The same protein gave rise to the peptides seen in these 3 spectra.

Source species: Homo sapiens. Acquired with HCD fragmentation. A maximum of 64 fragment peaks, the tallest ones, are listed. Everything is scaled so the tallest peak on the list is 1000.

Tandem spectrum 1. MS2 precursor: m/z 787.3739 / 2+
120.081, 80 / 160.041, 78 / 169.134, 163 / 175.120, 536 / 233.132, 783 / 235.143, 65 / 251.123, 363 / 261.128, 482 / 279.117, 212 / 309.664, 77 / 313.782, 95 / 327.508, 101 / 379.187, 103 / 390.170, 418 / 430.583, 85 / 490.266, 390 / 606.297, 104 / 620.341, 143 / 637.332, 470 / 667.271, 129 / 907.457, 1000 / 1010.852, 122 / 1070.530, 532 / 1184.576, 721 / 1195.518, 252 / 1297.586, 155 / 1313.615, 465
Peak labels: [(175.120, "y1+"), (490.266, "y4+"), (637.332, "y5+"), (1070.530, "y9+"), (1184.576, "y10+"), (1313.615, "y11+"), (261.128, "b2+"), (390.170, "b3+"), (667.271, "b5+"), (233.132, "a2+"), (120.081, "imm. F")]
Possible identities:
1. M[Oxidation]LENYGNVFSLDR (prob. 99%)

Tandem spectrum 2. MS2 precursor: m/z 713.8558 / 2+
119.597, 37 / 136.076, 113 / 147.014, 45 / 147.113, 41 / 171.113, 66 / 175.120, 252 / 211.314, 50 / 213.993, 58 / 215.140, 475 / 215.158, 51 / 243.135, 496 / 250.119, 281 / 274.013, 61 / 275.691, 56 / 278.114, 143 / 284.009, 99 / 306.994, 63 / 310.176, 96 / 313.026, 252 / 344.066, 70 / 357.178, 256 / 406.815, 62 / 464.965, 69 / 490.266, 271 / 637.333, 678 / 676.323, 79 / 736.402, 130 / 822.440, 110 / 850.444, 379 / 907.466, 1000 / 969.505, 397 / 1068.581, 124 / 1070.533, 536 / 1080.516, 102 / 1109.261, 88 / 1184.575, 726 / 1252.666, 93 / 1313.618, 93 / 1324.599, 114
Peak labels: [(175.120, "y1+"), (490.266, "y4+"), (637.333, "y5+"), (736.402, "y6+"), (850.444, "y7+"), (907.466, "y8+"), (1070.533, "y9+"), (1184.575, "y10+"), (1313.618, "y11+"), (243.135, "b2+"), (357.178, "b3+"), (215.140, "a2+"), (250.119, "NY-CO internal"), (278.114, "NY internal"), (136.076, "imm. Y")]
Possible identities:
1. LENYGNVFSLDR (prob. 99%)

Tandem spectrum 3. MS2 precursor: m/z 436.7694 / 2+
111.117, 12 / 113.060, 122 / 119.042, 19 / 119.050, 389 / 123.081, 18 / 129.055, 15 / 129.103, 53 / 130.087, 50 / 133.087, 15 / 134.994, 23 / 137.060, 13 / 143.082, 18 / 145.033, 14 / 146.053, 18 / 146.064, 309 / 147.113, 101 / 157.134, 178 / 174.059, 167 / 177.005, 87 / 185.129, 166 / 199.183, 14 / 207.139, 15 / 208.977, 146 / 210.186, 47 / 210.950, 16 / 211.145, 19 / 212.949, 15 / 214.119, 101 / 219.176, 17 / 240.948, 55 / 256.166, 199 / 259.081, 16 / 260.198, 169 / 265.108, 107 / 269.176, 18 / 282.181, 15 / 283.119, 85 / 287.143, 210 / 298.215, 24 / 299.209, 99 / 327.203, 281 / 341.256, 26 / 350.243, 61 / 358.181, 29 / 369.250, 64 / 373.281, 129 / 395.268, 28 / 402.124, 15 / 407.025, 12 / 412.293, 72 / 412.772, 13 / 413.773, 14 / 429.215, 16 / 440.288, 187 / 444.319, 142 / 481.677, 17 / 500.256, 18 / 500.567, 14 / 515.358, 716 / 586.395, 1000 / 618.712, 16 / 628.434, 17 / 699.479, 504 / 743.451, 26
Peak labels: [(147.113, "y1+"), (260.198, "y2+"), (373.281, "y3+"), (444.319, "y4+"), (515.358, "y5+"), (586.395, "y6+"), (699.479, "y7+"), (350.243, "y7++"), (174.059, "b1+"), (287.143, "b2+"), (358.181, "b3+"), (429.215, "b4+"), (500.256, "b5+"), (129.103, "y1-H2O+"), (130.087, "y1-NH3+"), (146.064, "a1+"), (143.082, "AA internal"), (157.134, "LA-CO internal"), (185.129, "LA internal"), (214.119, "AAA internal"), (256.166, "LAA internal"), (298.215, "ALL internal"), (327.203, "LAAA internal"), (369.250, "AALL internal")]
Possible identities:
1. [Acetyl]-MLAAALLK (prob. 99%)

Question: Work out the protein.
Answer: Zinc finger protein 3 (ZNF3, P17036).

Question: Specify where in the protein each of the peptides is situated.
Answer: MLAAALLK (37-44), MLENYGNVFSLDR (80-92), LENYGNVFSLDR (81-92).

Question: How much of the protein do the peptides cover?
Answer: The covered part amounts to 21 of 446 residues (5%).